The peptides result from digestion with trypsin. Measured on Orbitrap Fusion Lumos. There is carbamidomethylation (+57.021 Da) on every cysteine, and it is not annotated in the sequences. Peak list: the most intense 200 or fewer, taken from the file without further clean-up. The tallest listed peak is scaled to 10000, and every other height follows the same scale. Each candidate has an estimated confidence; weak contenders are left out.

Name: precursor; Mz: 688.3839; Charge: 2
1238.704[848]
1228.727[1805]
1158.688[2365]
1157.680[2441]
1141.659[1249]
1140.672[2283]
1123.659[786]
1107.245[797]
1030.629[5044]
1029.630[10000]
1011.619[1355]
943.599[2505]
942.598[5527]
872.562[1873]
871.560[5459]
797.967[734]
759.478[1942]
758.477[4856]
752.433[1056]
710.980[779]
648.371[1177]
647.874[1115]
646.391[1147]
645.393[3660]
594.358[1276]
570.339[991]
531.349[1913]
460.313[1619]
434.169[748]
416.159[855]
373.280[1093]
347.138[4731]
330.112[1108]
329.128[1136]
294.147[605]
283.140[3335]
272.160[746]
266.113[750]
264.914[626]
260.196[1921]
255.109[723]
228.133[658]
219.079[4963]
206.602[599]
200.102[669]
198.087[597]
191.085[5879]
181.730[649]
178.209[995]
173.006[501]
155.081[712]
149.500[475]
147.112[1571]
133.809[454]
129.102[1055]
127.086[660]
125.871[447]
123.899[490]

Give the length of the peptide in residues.
Number of residues: 13.

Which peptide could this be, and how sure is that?
M[+15.9949]AQSALLNASILK
Assignment confidence: near certain, 99%
Next best: nothing close

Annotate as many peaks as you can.
129.10 = y1-18; 147.11 = y1; 155.08 = b2-64; 191.09 = a2; 200.10 = int(AQ); 219.08 = b2; 228.13 = int(LN); 260.20 = y2; 272.16 = int(SAL); 283.14 = b3-64; 329.13 = b3-18; 330.11 = b3-17; 347.14 = b3; 373.28 = y3; 416.16 = b4-18; 434.17 = b4; 460.31 = y4; 531.35 = y5; 570.34 = y11-18^2; 645.39 = y6; 646.39 = y6+i; 758.48 = y7; 759.48 = y7+i; 871.56 = y8; 872.56 = y8+i; 942.60 = y9; 943.60 = y9+i; 1011.62 = y10-18; 1029.63 = y10; 1030.63 = y10+i; 1157.68 = y11; 1158.69 = y11+i; 1228.73 = y12

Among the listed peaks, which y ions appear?
y1, y2, y3, y4, y5, y6, y7, y8, y9, y10, y11 and y12.

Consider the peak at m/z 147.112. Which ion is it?
The m/z 147.112 peak is y1, meaning the last residue (K), charge 1+.